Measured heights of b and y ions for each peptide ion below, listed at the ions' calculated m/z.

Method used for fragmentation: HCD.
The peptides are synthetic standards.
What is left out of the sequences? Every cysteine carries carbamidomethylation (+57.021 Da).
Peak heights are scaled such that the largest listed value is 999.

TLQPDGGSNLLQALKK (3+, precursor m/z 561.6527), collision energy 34
mz=147.113; RelativeIntensity=319; assignment=y1 / mz=215.139; RelativeIntensity=339; assignment=b2 / mz=275.208; RelativeIntensity=159; assignment=y2 / mz=343.198; RelativeIntensity=82; assignment=b3 / mz=388.292; RelativeIntensity=59; assignment=y3 /
mz=459.329; RelativeIntensity=107; assignment=y4 / mz=536.330; RelativeIntensity=42; assignment=y10^2 / mz=564.840; RelativeIntensity=186; assignment=y11^2 / mz=587.388; RelativeIntensity=132; assignment=y5 / mz=622.354; RelativeIntensity=220; assignment=y12^2 /
mz=669.320; RelativeIntensity=18; assignment=b7 / mz=670.880; RelativeIntensity=999; assignment=y13^2 / mz=700.472; RelativeIntensity=151; assignment=y6 / mz=734.910; RelativeIntensity=23; assignment=y14^2 / mz=813.556; RelativeIntensity=30; assignment=y7 /
mz=927.599; RelativeIntensity=44; assignment=y8 / mz=1014.631; RelativeIntensity=23; assignment=y9 / mz=1071.652; RelativeIntensity=23; assignment=y10 / mz=1128.674; RelativeIntensity=78; assignment=y11 / mz=1243.700; RelativeIntensity=134; assignment=y12

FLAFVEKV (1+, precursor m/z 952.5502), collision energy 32
mz=246.181; RelativeIntensity=201; assignment=y2 / mz=261.160; RelativeIntensity=471; assignment=b2 / mz=332.197; RelativeIntensity=999; assignment=b3 / mz=375.224; RelativeIntensity=231; assignment=y3 / mz=474.292; RelativeIntensity=158; assignment=y4 /
mz=479.265; RelativeIntensity=334; assignment=b4 / mz=578.334; RelativeIntensity=117; assignment=b5 / mz=621.361; RelativeIntensity=136; assignment=y5 / mz=692.398; RelativeIntensity=130; assignment=y6 / mz=707.376; RelativeIntensity=101; assignment=b6

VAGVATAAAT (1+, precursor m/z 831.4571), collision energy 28
mz=120.066; RelativeIntensity=7; assignment=y1 / mz=171.113; RelativeIntensity=52; assignment=b2 / mz=191.103; RelativeIntensity=34; assignment=y2 / mz=228.134; RelativeIntensity=312; assignment=b3 / mz=262.140; RelativeIntensity=62; assignment=y3 /
mz=327.203; RelativeIntensity=356; assignment=b4 / mz=333.177; RelativeIntensity=37; assignment=y4 / mz=398.240; RelativeIntensity=601; assignment=b5 / mz=434.225; RelativeIntensity=266; assignment=y5 / mz=499.287; RelativeIntensity=375; assignment=b6 /
mz=505.262; RelativeIntensity=175; assignment=y6 / mz=570.325; RelativeIntensity=881; assignment=b7 / mz=604.330; RelativeIntensity=15; assignment=y7 / mz=641.362; RelativeIntensity=999; assignment=b8 / mz=661.352; RelativeIntensity=46; assignment=y8 /
mz=712.399; RelativeIntensity=539; assignment=b9 / mz=732.389; RelativeIntensity=8; assignment=y9